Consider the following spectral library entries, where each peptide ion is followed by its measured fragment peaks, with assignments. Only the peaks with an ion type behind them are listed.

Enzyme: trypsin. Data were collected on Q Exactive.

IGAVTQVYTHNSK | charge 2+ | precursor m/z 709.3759
Mz = 129.102 relInt = 19 annotation = y1-H2O
Mz = 143.118 relInt = 22 annotation = a2
Mz = 147.112 relInt = 12 annotation = y1
Mz = 171.113 relInt = 67 annotation = b2
Mz = 183.113 relInt = 7 annotation = internal VT-H2O
Mz = 200.139 relInt = 7 annotation = internal QV-CO
Mz = 201.123 relInt = 7 annotation = internal VT
Mz = 228.134 relInt = 16 annotation = internal QV
Mz = 230.113 relInt = 19 annotation = internal TQ
Mz = 234.144 relInt = 11 annotation = y2
Mz = 242.150 relInt = 99 annotation = b3
Mz = 311.172 relInt = 15 annotation = internal VTQ-H2O
Mz = 313.224 relInt = 30 annotation = a4
Mz = 329.182 relInt = 18 annotation = internal VTQ
Mz = 341.218 relInt = 10 annotation = b4
Mz = 348.188 relInt = 22 annotation = y3
Mz = 424.255 relInt = 7 annotation = b5-H2O
Mz = 485.247 relInt = 37 annotation = y4
Mz = 586.295 relInt = 38 annotation = y5
Mz = 732.330 relInt = 13 annotation = y6-NH3
Mz = 749.358 relInt = 66 annotation = y6
Mz = 848.427 relInt = 52 annotation = y7
Mz = 959.460 relInt = 23 annotation = y8-NH3
Mz = 976.487 relInt = 26 annotation = y8
Mz = 1059.518 relInt = 14 annotation = y9-H2O
Mz = 1077.533 relInt = 100 annotation = y9
Mz = 1176.603 relInt = 17 annotation = y10
Mz = 1304.663 relInt = 21 annotation = y12
Confidence: secure